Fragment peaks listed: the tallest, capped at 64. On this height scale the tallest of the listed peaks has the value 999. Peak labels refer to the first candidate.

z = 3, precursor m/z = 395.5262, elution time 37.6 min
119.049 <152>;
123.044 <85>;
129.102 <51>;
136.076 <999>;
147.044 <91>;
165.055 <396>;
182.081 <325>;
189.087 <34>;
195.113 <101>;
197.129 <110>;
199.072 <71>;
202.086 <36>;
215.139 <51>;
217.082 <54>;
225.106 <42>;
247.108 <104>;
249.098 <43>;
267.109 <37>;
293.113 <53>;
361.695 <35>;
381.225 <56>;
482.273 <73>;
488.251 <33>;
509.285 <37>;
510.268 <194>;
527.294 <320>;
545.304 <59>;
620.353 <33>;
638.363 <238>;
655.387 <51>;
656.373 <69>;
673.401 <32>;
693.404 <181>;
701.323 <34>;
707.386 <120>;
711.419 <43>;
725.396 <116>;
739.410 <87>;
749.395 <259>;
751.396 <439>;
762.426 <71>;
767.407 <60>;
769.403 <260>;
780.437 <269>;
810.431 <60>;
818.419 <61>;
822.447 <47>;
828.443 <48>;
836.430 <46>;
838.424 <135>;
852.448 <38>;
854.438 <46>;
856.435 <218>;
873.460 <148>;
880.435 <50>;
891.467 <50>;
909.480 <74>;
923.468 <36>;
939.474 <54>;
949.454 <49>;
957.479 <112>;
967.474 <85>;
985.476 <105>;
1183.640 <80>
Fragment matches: 182.081 [y(1)], 656.373 [b(5)], 293.113 [y(2)-H2O], 381.225 [b(3)-H2O], 510.268 [b(4)-H2O], 638.363 [b(5)-H2O], 769.403 [b(6)-H2O], 856.435 [b(7)-H2O], 985.476 [b(8)-H2O], 215.139 [a(2)], 136.076 [imm(Y)]
Top hit: ELREKMSEY 90%
Mass error: +2.1 ppm; Intensity explained: 34%; Cleavages seen: 2 of 8; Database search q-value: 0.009

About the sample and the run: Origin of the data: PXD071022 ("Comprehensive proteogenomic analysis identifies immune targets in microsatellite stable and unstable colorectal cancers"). Material from Homo sapiens was analysed. Conditions of this sample: material: primary tumor tissue (colon); clinical group: colorectal adenocarcinoma; extract: HLA class I peptides (W6/32 immunoprecipitation). Protease treatment was omitted before the peptides were measured. Instrument: Orbitrap Ascend.